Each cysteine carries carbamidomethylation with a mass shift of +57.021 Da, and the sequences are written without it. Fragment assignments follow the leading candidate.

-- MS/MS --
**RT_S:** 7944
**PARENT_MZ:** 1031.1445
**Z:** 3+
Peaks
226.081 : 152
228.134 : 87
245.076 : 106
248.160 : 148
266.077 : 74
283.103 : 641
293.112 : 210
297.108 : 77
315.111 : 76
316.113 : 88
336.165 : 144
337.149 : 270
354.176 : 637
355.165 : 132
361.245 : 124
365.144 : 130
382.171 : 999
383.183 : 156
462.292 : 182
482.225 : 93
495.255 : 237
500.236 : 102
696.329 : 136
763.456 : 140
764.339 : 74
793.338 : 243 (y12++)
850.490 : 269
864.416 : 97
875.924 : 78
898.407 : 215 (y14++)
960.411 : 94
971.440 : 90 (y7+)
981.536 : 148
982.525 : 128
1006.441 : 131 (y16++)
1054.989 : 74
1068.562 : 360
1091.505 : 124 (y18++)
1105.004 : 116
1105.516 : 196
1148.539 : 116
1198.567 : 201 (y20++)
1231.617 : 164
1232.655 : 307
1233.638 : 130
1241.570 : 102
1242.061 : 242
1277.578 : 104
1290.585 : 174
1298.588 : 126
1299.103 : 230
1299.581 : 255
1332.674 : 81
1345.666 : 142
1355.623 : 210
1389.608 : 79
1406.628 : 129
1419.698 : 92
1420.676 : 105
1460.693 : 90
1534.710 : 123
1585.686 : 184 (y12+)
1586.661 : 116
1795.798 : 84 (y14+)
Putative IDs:
  FAPGCYTLAVSEPLPEEMQHLCQEER, low, 60%

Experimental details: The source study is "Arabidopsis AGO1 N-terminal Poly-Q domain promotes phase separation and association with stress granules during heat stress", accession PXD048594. Sample from Arabidopsis thaliana. Sample details: material: seedlings, GFP immunoprecipitate. Proteins were proteolysed with trypsin. Analysis was carried out on Q Exactive Plus.